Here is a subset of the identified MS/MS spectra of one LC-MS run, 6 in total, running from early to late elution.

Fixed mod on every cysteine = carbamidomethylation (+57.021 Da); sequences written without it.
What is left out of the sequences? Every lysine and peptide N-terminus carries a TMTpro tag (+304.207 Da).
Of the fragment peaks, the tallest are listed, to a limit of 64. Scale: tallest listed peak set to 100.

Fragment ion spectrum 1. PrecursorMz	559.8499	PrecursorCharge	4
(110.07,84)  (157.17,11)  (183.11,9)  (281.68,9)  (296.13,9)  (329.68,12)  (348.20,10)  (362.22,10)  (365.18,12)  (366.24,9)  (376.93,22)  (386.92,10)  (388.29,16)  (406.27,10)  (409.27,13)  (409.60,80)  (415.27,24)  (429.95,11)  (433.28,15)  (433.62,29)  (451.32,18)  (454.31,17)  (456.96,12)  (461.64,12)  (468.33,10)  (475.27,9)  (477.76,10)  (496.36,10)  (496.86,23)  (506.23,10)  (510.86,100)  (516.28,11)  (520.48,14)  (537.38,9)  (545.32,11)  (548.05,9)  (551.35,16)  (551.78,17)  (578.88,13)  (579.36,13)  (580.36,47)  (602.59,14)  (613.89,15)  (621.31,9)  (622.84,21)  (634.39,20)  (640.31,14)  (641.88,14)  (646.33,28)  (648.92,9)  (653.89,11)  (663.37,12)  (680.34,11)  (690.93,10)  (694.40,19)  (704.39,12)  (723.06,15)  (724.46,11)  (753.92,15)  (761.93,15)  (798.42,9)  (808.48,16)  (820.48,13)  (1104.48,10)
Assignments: 110.07 -> immonium H | 281.68 -> y2-H2O^2 | 296.13 -> HSA internal | 348.20 -> y3^2 | 451.32 -> y1 | 454.31 -> b3^2 | 510.86 -> b4^2 | 580.36 -> y2 | 613.89 -> b6-H2O^2 | 808.48 -> y4
Likeliest peptide: KLGIHSALLDEK
How sure: 0.99
Explained intensity: 29% | Protein match: Glutaredoxin-related protein 5, mitochondrial (GLRX5, Q86SX6)

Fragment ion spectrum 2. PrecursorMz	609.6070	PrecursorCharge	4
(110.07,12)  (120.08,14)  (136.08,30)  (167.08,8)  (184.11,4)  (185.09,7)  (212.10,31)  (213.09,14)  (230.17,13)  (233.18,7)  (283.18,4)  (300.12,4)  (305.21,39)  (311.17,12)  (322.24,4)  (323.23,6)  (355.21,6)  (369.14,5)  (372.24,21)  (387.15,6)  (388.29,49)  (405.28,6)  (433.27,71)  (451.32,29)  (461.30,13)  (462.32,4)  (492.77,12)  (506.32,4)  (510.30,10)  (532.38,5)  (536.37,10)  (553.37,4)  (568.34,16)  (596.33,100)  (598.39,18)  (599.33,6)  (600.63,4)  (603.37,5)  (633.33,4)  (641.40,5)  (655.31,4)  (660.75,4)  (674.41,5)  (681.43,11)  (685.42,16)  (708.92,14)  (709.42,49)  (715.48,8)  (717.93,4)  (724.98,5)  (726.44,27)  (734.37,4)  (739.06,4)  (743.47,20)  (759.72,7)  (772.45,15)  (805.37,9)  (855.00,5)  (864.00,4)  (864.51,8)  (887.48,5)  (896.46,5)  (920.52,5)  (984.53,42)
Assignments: 120.08 -> immonium F | 136.08 -> immonium Y | 184.11 -> PN-CO internal | 185.09 -> PD-CO internal | 212.10 -> PN internal | 213.09 -> PD internal | 300.12 -> PDS internal | 305.21 -> whole tag | 311.17 -> PNV internal | 387.15 -> PDSS internal | 405.28 -> a1 | 433.27 -> b1 | 451.32 -> y1 | 492.77 -> y6^2 | 532.38 -> VK internal | 568.34 -> a2 | 596.33 -> b2 | 598.39 -> y2 | 681.43 -> a3 | 685.42 -> y3 | 708.92 -> y7^2 | 709.42 -> b3 | 717.93 -> b7-NH3^2 | 726.44 -> b7^2 | 743.47 -> PNVK internal | 772.45 -> y4 | 855.00 -> y10-H2O^2 | 864.00 -> y10^2 | 887.48 -> y5 | 920.52 -> b5 | 984.53 -> y6
Likeliest peptide: QYLPNVKPDSSFK
How sure: 0.99
Explained intensity: 70% | Protein match: ER membrane protein complex subunit 1 (EMC1, Q8N766)

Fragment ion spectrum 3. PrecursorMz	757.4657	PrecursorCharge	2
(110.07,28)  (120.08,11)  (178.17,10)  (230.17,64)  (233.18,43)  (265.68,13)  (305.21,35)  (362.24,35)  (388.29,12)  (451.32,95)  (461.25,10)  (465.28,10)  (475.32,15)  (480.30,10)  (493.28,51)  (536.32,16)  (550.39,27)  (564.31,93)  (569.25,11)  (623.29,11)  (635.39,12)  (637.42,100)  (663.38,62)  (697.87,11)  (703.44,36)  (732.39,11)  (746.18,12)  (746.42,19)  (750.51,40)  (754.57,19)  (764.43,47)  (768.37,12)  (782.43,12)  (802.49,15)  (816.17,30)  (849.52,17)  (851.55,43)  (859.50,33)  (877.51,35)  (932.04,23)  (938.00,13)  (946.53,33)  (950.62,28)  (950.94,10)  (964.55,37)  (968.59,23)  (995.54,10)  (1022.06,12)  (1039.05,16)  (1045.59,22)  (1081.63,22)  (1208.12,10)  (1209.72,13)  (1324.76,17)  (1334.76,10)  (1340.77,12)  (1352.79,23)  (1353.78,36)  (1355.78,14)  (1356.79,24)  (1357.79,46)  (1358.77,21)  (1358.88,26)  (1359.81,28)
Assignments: 305.21 -> whole tag | 362.24 -> b1 | 451.32 -> y1 | 465.28 -> a2 | 493.28 -> b2 | 536.32 -> a3 | 550.39 -> y2 | 564.31 -> b3 | 635.39 -> a4 | 637.42 -> y3 | 663.38 -> b4 | 746.42 -> b5-H2O | 750.51 -> y4 | 764.43 -> b5 | 849.52 -> a6 | 851.55 -> y5 | 859.50 -> b6-H2O | 877.51 -> b6 | 946.53 -> b7-H2O | 950.62 -> y6 | 964.55 -> b7 | 1045.59 -> b8-H2O
Likeliest peptide: GMAVTISVK
How sure: 0.99
Explained intensity: 52% | Protein match: Interleukin-18 (IL18, Q14116)

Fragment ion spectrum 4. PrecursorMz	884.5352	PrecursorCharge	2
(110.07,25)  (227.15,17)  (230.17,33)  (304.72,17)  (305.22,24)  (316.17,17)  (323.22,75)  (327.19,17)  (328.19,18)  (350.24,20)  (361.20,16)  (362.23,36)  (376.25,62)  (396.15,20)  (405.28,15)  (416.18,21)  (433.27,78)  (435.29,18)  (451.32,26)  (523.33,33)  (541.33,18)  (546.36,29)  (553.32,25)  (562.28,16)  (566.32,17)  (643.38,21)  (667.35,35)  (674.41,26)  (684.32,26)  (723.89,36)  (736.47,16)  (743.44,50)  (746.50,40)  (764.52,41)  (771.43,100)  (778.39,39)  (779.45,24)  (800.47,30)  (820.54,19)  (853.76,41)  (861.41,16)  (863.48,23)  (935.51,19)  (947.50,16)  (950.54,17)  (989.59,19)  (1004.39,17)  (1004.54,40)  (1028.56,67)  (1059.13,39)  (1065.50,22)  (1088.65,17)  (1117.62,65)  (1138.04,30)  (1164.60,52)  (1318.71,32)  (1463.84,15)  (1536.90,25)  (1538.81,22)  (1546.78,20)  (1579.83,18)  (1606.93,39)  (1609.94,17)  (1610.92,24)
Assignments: 305.22 -> whole tag | 376.25 -> b1 | 451.32 -> y1 | 746.50 -> y4-H2O | 764.52 -> y4 | 778.39 -> b4 | 1004.54 -> b6 | 1117.62 -> b7
Likeliest peptide: AQNCIILLSK
How sure: 0.98
Explained intensity: 18% | Protein match: Disheveled-associated activator of morphogenesis 2 (DAAM2, Q86T65)

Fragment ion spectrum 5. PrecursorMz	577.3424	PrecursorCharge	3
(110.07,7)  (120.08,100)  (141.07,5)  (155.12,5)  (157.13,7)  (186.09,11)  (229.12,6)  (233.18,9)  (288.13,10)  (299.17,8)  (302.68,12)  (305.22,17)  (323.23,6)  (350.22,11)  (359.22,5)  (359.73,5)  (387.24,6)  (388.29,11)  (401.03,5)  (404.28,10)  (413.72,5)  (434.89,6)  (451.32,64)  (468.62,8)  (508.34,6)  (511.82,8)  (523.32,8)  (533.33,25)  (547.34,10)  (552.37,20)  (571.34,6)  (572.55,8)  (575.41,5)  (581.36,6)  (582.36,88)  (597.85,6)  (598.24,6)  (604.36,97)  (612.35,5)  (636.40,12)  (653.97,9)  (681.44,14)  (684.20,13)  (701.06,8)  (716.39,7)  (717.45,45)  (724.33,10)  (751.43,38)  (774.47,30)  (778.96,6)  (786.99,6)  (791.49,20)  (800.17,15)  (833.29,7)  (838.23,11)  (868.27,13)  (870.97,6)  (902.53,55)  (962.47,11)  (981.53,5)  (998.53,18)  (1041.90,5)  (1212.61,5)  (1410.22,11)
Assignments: 120.08 -> immonium F | 186.09 -> GQ internal | 299.17 -> LGQ internal | 305.22 -> whole tag | 404.28 -> b1 | 451.32 -> y1 | 533.33 -> b2 | 571.34 -> prec-H2O^3 | 582.36 -> y2 | 604.36 -> b3 | 681.44 -> y3 | 717.45 -> b4 | 774.47 -> b5 | 902.53 -> b6
Likeliest peptide: VEALGQFVMK
How sure: 0.99
Explained intensity: 56% | Protein match: Guanine nucleotide-binding protein subunit beta-5 (GNB5, O14775)

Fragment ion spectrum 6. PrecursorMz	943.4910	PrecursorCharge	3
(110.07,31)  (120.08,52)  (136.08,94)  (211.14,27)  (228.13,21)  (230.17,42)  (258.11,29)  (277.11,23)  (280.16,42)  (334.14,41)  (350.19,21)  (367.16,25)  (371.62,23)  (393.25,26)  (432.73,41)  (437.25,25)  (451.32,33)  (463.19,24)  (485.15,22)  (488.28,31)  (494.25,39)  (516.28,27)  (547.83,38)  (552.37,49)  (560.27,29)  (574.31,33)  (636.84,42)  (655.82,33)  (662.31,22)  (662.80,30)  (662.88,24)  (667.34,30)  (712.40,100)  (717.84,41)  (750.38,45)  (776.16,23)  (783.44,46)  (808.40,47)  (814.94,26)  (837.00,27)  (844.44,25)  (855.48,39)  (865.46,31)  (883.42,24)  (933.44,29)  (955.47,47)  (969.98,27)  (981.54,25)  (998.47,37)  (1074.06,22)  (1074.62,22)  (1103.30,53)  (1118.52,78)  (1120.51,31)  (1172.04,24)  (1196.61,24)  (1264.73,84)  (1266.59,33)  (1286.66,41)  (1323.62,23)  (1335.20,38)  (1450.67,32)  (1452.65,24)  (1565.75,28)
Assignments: 120.08 -> immonium F | 136.08 -> immonium Y | 334.14 -> FGE internal | 451.32 -> y1 | 552.37 -> y2 | 712.40 -> y3 | 783.44 -> y4 | 808.40 -> b5 | 955.47 -> b6 | 1264.73 -> y9
Likeliest peptide: GQGTCFYFGELPLSLAACTK
How sure: 0.90
Explained intensity: 26% | Protein match: Transient receptor potential cation channel subfamily V member 2 (TRPV2, Q9Y5S1)

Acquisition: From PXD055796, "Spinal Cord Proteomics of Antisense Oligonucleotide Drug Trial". Derived from Homo sapiens. Recorded for this sample: run type: fraction series; material: spinal cord tissue; extract: high-pH reversed-phase peptide fraction; fraction: 25. Digestion enzyme: trypsin. Acquisition: HCD on Orbitrap Astral.